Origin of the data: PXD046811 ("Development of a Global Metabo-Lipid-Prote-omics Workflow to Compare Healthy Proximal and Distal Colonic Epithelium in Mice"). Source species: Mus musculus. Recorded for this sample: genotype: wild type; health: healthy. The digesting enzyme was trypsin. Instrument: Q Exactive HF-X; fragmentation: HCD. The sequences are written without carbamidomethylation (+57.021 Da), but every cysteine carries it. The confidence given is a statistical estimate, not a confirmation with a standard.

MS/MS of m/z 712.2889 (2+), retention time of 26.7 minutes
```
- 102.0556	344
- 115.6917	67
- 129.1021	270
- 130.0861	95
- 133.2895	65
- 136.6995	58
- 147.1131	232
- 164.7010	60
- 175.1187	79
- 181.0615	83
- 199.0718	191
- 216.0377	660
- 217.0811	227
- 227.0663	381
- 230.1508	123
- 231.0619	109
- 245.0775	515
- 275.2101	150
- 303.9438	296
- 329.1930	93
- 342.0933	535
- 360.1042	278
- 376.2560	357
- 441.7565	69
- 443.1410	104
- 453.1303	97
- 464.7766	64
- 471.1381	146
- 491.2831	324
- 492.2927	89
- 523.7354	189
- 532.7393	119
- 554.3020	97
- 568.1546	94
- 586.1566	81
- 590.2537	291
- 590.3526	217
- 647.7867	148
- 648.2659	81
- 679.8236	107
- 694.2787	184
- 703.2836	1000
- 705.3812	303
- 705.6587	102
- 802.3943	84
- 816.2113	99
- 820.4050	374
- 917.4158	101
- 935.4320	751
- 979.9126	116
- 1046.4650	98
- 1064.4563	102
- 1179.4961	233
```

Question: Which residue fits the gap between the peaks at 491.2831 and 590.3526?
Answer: The distance between the peaks is 99.0695, which fits the residue mass of valine (V), 99.0684.

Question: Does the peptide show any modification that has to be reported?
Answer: Negative.

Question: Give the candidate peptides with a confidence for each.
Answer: EDDEDDDVDTKK
Assignment confidence: confident

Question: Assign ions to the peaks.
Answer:
m/z 147.1131: y1
m/z 275.2101: y2
m/z 376.2560: y3
m/z 491.2831: y4
m/z 590.3526: y5
m/z 705.3812: y6
m/z 820.4050: y7
m/z 935.4320: y8
m/z 532.7393: y9++
m/z 1179.4961: y10
m/z 590.2537: y10++
m/z 245.0775: b2
m/z 360.1042: b3
m/z 129.1021: y1-H2O
m/z 130.0861: y1-NH3
m/z 802.3943: y7-H2O
m/z 917.4158: y8-H2O
m/z 1046.4650: y9-H2O
m/z 523.7354: y9-H2O++
m/z 227.0663: b2-H2O
m/z 342.0933: b3-H2O
m/z 471.1381: b4-H2O
m/z 816.2113: b7-H2O
m/z 102.0556: a1
m/z 217.0811: a2
m/z 703.2836: p-H2O++
m/z 230.1508: int(TK)
m/z 231.0619: int(DD)